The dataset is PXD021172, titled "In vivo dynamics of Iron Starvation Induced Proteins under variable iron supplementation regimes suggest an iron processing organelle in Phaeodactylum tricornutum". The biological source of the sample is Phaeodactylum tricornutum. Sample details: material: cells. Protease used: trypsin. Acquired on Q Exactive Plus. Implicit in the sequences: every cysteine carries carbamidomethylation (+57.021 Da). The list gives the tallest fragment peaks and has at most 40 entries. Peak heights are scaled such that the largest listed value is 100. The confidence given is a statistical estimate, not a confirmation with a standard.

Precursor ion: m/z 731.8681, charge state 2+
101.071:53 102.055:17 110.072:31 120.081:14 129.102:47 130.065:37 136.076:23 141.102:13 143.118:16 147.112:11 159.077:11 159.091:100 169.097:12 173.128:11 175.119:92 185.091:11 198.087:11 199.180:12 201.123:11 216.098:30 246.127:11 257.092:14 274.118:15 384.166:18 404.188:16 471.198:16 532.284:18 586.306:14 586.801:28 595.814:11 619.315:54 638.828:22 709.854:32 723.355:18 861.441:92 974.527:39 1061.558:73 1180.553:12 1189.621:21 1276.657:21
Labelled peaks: 101.07 [Q immonium]; 102.06 [E immonium]; 159.09 [W immonium]; 173.13 [internal SI-28]; 175.12 [y1]; 198.09 [internal SQ-18]; 201.12 [internal SI]; 216.10 [internal SQ]; 246.13 [a2]; 274.12 [b2]; 384.17 [b3-18]; 404.19 [y3]; 471.20 [b4-18]; 532.28 [y4]; 586.31 [y10-18^2]; 586.80 [y10-17^2]; 619.32 [y5]; 638.83 [y11^2]; 723.36 [p-17^2]; 861.44 [y7]; 974.53 [y8]; 1061.56 [y9]; 1189.62 [y10]; 1276.66 [y11]
Candidate peptides:
#1 WSQSIELSKNDR: secure, 99%
Molecular formula: C62H99N19O22
Calculated monoisotopic mass: 1461.7212 Da
Bonds covered: 9 of 11
Protein: Clathrin heavy chain (PTTT1_LOCUS16093, A0A8J9S6R4)
Protein positions: 52-63
Organism: Phaeodactylum tricornutum
Observed mass: 1461.722 Da